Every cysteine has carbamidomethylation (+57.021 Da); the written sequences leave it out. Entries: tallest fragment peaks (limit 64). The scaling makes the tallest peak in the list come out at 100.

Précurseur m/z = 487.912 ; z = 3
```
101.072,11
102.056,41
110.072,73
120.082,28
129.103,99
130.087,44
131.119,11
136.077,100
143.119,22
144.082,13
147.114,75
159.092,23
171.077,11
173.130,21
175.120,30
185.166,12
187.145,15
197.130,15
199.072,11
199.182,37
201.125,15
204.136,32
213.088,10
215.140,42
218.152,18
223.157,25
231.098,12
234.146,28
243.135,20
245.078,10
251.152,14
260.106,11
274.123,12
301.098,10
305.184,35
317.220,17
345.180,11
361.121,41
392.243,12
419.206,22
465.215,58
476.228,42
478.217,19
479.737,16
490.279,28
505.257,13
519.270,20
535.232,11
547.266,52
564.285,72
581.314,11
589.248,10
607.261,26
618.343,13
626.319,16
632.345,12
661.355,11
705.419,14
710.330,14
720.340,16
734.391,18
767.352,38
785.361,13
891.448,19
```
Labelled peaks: [(136.077, "imm. Y"), (129.103, "y1-H2O"), (147.114, "y1"), (110.072, "imm. H"), (564.285, "y5"), (465.215, "y4"), (547.266, "b6-H2O"), (130.087, "y1-NH3"), (215.140, "a2"), (476.228, "b5-H2O"), (102.056, "a1"), (767.352, "b8-H2O"), (305.184, "y3"), (419.206, "b4-H2O"), (243.135, "b2"), (218.152, "y2"), (734.391, "y7"), (201.125, "y2-NH3"), (710.330, "b7-H2O"), (785.361, "b8"), (260.106, "VC internal")]
Proposed sequence: ELGHGAYGIVCSAK
How sure: 99%
Molecular formula: C63H100N18O20S | Calculated monoisotopic mass: 1460.7082 Da | Matched intensity: 55% | Bonds covered: 8 of 13 | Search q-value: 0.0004 | Protein: Mitogen-activated protein kinase MKC1 (MKC1, Q5AAG6) | Species: Candida albicans | Neutral mass: 1460.714 Da | Order not shown by the fragments: E1-L2, G3-Y7

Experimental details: Organism of origin: Candida albicans. Protease for the digest: trypsin. MS/MS on LTQ Orbitrap Elite, fragmentation by HCD.